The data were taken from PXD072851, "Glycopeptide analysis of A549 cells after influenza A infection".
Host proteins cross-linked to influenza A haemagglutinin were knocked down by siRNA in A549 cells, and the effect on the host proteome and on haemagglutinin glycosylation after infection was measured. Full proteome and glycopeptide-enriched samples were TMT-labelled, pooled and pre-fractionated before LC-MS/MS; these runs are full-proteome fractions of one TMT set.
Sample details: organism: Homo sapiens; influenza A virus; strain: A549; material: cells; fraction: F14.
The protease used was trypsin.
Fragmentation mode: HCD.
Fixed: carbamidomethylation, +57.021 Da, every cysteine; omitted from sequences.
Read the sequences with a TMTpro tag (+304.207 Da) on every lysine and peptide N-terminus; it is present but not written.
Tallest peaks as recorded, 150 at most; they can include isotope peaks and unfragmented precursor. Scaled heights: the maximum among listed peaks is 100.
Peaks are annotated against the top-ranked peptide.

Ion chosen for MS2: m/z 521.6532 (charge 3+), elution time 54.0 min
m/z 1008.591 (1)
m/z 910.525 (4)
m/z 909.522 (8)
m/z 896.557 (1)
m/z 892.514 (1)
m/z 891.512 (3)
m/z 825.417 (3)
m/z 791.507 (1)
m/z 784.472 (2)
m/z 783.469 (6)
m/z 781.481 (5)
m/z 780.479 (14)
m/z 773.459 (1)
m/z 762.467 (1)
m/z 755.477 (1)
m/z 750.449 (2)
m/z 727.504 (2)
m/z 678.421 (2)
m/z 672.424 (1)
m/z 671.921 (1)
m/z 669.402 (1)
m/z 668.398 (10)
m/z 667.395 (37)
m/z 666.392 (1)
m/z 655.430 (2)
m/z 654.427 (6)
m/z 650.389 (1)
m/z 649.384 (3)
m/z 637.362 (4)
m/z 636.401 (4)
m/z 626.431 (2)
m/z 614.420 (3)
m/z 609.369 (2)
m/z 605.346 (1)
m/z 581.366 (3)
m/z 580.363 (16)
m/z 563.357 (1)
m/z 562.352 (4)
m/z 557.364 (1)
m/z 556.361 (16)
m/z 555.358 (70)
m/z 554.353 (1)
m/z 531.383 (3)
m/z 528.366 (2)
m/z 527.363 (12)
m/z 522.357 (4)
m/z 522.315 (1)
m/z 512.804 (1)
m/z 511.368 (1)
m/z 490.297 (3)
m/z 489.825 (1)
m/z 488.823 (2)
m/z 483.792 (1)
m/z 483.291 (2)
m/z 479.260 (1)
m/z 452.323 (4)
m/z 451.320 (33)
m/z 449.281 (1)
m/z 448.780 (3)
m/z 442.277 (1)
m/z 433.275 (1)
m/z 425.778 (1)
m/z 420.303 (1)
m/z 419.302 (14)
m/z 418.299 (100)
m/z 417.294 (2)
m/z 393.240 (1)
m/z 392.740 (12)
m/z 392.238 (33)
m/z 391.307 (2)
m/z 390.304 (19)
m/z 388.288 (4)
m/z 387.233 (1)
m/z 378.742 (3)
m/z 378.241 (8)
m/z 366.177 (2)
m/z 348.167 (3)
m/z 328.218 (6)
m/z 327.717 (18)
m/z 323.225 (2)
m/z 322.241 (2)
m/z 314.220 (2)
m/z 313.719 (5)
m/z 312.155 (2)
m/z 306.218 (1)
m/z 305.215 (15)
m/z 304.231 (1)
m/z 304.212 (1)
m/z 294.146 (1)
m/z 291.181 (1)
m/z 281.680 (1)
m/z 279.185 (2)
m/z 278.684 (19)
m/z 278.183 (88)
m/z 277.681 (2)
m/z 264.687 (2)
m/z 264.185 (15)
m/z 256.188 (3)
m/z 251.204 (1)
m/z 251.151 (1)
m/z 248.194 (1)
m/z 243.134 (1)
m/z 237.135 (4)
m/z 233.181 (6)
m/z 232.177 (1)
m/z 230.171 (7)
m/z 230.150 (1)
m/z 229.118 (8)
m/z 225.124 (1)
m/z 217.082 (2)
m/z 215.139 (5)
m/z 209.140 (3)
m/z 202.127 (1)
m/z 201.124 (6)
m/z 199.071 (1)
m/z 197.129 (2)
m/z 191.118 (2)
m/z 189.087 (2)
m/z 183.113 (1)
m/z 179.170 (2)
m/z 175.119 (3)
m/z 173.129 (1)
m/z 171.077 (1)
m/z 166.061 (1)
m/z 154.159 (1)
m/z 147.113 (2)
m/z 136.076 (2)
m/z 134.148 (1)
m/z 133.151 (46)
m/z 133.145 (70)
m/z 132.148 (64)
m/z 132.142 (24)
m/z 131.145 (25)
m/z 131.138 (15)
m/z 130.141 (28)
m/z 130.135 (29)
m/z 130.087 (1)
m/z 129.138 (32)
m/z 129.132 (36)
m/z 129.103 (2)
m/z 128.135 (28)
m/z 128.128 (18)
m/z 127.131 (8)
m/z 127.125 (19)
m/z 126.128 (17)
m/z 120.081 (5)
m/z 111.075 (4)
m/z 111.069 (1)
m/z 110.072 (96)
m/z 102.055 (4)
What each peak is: 451.320 is y1, 580.363 is y2, 667.395 is y3, 780.479 is y4, 909.522 is y5, 1008.591 is y6, 418.299 is b1, 555.358 is b2, 278.183 is b2^2, 654.427 is b3, 327.717 is b3^2, 783.469 is b4, 392.238 is b4^2, 896.557 is b5, 448.780 is b5^2, 562.352 is y2-H2O, 281.680 is y2-H2O^2, 649.384 is y3-H2O, 762.467 is y4-H2O, 891.512 is y5-H2O, 483.291 is b6-H2O^2, 390.304 is a1, 527.363 is a2, 626.431 is a3, 755.477 is a4, 173.129 is internal-LS-CO, 183.113 is internal-LS-H2O, 189.087 is internal-SE-CO, 199.071 is internal-SE-H2O, 201.124 is internal-LS, 209.140 is internal-HV-CO, 215.139 is internal-EL-CO, 217.082 is internal-SE, 225.124 is internal-EL-H2O, 229.118 is internal-VE, 237.135 is internal-HV, 243.134 is internal-EL, 348.167 is internal-HVE-H2O, 366.177 is internal-HVE, 479.260 is internal-HVEL, 102.055 is immonium E, 110.072 is immonium H, 305.215 is intact tag, 126.128 is tag reporter, 127.125 is tag reporter, 127.131 is tag reporter, 128.128 is tag reporter, 128.135 is tag reporter, 129.132 is tag reporter, 129.138 is tag reporter, 130.135 is tag reporter, 130.141 is tag reporter, 131.138 is tag reporter, 131.145 is tag reporter, 132.142 is tag reporter, 132.148 is tag reporter, 133.145 is tag reporter, 133.151 is tag reporter, 134.148 is tag reporter, 111.075 is immonium H M+1, 202.127 is internal-LS M+1, 278.684 is b2^2 M+1, 279.185 is b2^2 M+2, 306.218 is intact tag M+1, 328.218 is b3^2 M+1, 391.307 is a1 M+1, 392.740 is b4^2 M+1, 393.240 is b4^2 M+2, 419.302 is b1 M+1, 420.303 is b1 M+2, 449.281 is b5^2 M+1, 452.323 is y1 M+1, 483.792 is b6-H2O^2 M+1, 528.366 is a2 M+1, 556.361 is b2 M+1, 557.364 is b2 M+2, 563.357 is y2-H2O M+1, 581.366 is y2 M+1, 650.389 is y3-H2O M+1, 655.430 is b3 M+1, 668.398 is y3 M+1, 669.402 is y3 M+2, 781.481 is y4 M+1, 784.472 is b4 M+1, 892.514 is y5-H2O M+1, 910.525 is y5 M+1
Candidates:
* IHVELSEK, probability 99%
Mods: only the fixed ones
Molecular formula: C58[13C]14H121N13[15N]4O20
Precursor mass error: +3.4 ppm
Share of listed intensity explained: 89%
Cleavages seen: 7 of 7
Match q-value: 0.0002
Order not shown by the fragments: none
Probably co-isolated: LLM[Oxidation]LHGQK (3+, m/z 521.99): 531.383 is b2, 636.401 is y3, 678.421 is b3, 773.459 is y4, 791.507 is b4